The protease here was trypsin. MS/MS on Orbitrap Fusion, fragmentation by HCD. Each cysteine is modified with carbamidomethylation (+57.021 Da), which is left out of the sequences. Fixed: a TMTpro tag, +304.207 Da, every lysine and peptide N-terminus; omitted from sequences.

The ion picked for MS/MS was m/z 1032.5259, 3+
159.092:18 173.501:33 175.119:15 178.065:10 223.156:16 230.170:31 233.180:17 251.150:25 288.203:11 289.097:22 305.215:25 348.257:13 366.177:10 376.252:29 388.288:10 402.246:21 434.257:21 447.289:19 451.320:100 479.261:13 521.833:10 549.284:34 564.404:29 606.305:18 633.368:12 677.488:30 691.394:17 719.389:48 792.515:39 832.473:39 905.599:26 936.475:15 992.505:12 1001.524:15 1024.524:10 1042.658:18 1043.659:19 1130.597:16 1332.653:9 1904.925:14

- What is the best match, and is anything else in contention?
  EDGILCCQGECQWLHLDLIK
Probability correct: 99%

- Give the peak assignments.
  y1 451.320, y2 564.404, y3 677.488, y4 792.515, y5 905.599, y6 1042.658, y6^2 521.833, b1 434.257, b2 549.284, b3 606.305, b4 719.389, b5 832.473, b6 992.505, a4 691.394, LH-28 internal 223.156, LH internal 251.150, CQ internal 289.097, HLD internal 366.177, LHLD internal 479.261, imm(W) 159.092, tag ion 305.215, y6 M+1 1043.659

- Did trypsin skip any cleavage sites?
  The peptide contains none.